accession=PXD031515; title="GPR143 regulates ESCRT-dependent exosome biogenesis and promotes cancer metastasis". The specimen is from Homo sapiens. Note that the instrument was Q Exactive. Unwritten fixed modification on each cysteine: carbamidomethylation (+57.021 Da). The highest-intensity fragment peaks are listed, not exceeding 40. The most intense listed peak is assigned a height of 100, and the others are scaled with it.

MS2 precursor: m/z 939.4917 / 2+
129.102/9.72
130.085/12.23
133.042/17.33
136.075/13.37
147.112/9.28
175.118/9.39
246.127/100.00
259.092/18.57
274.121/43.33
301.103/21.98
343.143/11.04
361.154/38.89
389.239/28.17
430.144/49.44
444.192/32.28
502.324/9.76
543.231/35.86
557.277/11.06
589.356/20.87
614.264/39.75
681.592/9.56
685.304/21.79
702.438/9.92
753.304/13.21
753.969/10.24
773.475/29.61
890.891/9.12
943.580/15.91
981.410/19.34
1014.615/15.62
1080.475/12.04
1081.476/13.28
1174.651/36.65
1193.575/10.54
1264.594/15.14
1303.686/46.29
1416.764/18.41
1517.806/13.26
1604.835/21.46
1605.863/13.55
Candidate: CLSTLECAAVALSILEK (99%)
Modified residues: only the fixed ones; Elemental formula: C80H140N20O27S2; Theoretical neutral mass: 1876.9638 Da; Precursor error: +2.7 ppm; Matched intensity: 64%; Bond coverage: 13 of 16; Precursor neutral mass: 1876.969 Da
Fragment ions: {"y(1)-H2O": 129.102, "y(1)-NH3": 130.085, "a(1)": 133.042, "y(1)": 147.112, "a(2)": 246.127, "b(2)": 274.121, "b(3)-H2O": 343.143, "b(3)": 361.154, "y(3)": 389.239, "b(4)-H2O": 444.192, "y(4)": 502.324, "b(5)-H2O": 557.277, "y(5)": 589.356, "y(6)": 702.438, "y(7)": 773.475, "y(9)": 943.580, "y(10)": 1014.615, "y(11)": 1174.651, "y(12)": 1303.686, "y(13)": 1416.764, "y(14)": 1517.806, "y(15)": 1604.835, "y(15) M+1": 1605.863}